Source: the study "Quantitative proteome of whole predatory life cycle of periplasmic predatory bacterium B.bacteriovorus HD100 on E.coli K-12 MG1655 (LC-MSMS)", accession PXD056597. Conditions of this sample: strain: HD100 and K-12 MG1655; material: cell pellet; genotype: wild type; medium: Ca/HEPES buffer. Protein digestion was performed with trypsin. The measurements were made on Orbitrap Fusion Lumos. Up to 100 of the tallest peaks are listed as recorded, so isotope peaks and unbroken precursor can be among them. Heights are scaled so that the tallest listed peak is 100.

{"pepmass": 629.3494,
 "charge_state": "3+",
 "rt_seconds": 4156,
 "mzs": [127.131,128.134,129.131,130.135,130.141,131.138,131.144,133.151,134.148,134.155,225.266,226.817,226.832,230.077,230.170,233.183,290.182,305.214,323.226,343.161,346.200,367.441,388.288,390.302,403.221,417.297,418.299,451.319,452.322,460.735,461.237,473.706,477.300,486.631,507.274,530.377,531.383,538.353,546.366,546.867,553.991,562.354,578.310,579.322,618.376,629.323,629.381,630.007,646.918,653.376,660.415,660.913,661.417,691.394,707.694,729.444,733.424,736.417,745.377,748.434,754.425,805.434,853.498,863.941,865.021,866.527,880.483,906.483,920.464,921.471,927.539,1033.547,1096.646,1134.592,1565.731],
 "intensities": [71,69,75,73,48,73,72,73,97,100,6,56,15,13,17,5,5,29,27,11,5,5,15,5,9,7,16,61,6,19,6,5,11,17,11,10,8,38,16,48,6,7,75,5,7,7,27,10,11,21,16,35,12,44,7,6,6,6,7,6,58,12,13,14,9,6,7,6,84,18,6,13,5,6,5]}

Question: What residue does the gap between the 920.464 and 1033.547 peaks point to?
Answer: Here the gap is 113.083, a match for leucine or isoleucine (L/I) with its residue mass of 113.084.

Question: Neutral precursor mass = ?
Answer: The value is 1885.026 Da, the product of (m/z − 1.00728) and 3.

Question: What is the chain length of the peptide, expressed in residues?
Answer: Peptide length = 12 residues.

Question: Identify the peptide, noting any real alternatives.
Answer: (tmtpro)-SDALNDLVTDSK(tmtpro)
Reliability: confident, 99%

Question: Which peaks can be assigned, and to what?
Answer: 127.131 [reporter], 128.134 [reporter], 129.131 [reporter], 130.135 [reporter], 130.141 [reporter], 131.138 [reporter], 131.144 [reporter], 133.151 [reporter], 134.148 [reporter], 134.155 [reporter], 230.077 [ND internal], 305.214 [intact tag], 343.161 [LND internal], 451.319 [y1], 452.322 [y1 isotope], 507.274 [b2], 538.353 [y2], 578.310 [b3], 653.376 [y3], 691.394 [b4], 736.417 [y4-H2O], 754.425 [y4], 805.434 [b5], 853.498 [y5], 920.464 [b6], 921.471 [b6 isotope], 1033.547 [b7]

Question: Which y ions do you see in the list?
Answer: y1, y2, y3, y4 and y5.

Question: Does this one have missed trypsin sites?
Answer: There are none.